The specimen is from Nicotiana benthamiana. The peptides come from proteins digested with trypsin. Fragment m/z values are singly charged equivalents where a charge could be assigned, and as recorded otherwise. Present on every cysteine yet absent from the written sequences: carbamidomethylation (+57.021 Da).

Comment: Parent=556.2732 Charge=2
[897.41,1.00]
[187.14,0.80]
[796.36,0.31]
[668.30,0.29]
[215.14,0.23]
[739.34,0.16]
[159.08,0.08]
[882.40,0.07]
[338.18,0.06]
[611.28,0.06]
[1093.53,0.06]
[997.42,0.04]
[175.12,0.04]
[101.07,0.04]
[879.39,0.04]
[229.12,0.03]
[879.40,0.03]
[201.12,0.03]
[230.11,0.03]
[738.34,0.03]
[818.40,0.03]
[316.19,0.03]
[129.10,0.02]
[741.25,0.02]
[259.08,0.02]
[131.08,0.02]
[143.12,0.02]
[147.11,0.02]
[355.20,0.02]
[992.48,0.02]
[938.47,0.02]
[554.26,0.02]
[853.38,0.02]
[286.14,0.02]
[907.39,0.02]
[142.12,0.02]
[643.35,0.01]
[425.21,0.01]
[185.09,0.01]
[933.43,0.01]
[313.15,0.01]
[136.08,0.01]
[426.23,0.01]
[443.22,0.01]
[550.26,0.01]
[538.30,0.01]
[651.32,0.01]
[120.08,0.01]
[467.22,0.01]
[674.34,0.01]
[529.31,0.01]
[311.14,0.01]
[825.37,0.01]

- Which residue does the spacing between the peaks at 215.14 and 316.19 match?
  The gap amounts to 101.05; the matching residue is threonine (T) at residue mass 101.05.

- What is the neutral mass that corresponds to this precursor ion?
  1110.532 Da, obtained as 2 × (m/z − 1.00728).

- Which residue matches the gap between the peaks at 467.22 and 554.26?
  Subtraction gives 87.04, which matches the residue mass of serine (S) (87.03).

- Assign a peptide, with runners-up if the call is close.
  TITGAGGSEYR (prob. 99%)

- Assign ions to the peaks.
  {"TG-CO internal": 131.08, "immonium Y": 136.08, "TG internal": 159.08, "y1": 175.12, "a2": 187.14, "b2": 215.14, "TGA internal": 230.11, "b3": 316.19, "y2": 338.18, "b4-H2O": 355.20, "b5-H2O": 426.23, "y3": 467.22, "y4": 554.26, "y5": 611.28, "y6": 668.30, "y7": 739.34, "y8": 796.36, "y9-H2O": 879.40, "y9": 897.41, "y10-H2O": 992.48}

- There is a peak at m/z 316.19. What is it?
  It is b3 at m/z 316.19: the first 3 residues (TIT), charge 1+.

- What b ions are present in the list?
  b2 and b3.